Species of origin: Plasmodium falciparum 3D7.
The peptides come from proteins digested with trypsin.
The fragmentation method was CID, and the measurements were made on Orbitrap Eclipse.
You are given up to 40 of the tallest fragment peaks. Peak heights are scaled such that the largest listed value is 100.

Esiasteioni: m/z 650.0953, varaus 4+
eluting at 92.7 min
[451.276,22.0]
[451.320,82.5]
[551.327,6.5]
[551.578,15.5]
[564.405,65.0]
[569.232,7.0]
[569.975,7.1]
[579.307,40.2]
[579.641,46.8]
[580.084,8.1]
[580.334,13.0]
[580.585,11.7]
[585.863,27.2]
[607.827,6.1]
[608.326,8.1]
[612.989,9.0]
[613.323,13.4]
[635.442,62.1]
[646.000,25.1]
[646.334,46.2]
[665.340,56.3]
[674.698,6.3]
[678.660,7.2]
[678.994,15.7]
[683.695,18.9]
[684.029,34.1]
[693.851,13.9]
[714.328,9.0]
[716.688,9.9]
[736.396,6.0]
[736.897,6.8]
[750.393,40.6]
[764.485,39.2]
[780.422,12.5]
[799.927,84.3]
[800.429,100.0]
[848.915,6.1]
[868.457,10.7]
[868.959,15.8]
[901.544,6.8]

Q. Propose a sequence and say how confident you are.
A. {"[Acetyl]-AS[Phospho]DRDNK[TMTpro]VDGIVHEALK[TMTpro]": 0.99}

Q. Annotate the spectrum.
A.
b12-H3PO4²⁺ isotope: 800.429
b12-H3PO4²⁺: 799.927
y1: 451.320
y2: 564.405
y3: 635.442
b9-H3PO4²⁺: 665.340
b11-H3PO4²⁺: 750.393
y4: 764.485
y8²⁺: 585.863
y5²⁺: 451.276
b13-H3PO4²⁺ isotope: 868.959
b15³⁺ isotope: 678.994
y14⁴⁺ isotope: 551.578
b10-H3PO4²⁺: 693.851
y15⁴⁺ isotope: 580.334
y15⁴⁺ 2nd isotope: 580.585
b13-H3PO4²⁺: 868.457
b9²⁺: 714.328
y15⁴⁺: 580.084
b8-H3PO4²⁺ isotope: 608.326
b15³⁺: 678.660
b5-H3PO4: 569.232
y5: 901.544
y14⁴⁺: 551.327
b12²⁺: 848.915
b8-H3PO4²⁺: 607.827